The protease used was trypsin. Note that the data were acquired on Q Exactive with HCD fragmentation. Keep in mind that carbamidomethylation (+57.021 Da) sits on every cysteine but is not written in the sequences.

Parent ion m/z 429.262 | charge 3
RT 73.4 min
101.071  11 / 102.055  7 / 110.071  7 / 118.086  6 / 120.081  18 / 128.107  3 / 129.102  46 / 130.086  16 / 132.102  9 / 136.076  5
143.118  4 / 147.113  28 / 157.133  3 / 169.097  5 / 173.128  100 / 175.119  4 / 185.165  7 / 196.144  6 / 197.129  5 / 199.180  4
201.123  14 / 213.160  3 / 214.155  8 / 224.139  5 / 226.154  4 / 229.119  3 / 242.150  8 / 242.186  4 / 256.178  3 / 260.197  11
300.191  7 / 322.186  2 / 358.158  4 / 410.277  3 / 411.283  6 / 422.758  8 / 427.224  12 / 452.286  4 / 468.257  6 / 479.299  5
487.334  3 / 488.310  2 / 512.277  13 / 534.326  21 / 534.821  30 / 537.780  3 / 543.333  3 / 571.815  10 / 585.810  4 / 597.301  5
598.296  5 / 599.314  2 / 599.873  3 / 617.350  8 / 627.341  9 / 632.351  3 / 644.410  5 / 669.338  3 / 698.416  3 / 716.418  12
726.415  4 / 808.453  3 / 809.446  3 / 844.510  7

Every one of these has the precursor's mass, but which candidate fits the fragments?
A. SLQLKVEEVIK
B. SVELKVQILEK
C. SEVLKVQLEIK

A
How many b and y ions match? 11 for A, 2 for B and 3 for C.

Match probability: 99%
Ions assigned:
  101.071 Q immonium
  102.055 E immonium
  129.102 y1-H2O
  130.086 y1-NH3
  147.113 y1
  173.128 a2
  185.165 int VI-CO
  201.123 b2
  213.160 int VI
  214.155 int LQ-CO
  229.119 int VE
  242.150 int LQ
  242.186 y2-H2O
  260.197 y2
  358.158 int VEE
  422.758 y7 2+
  479.299 y8 2+
  488.310 y4
  534.326 y9-H2O 2+
  534.821 y9-NH3 2+
  543.333 y9 2+
  599.873 y10 2+
  617.350 y5
  716.418 y6
  844.510 y7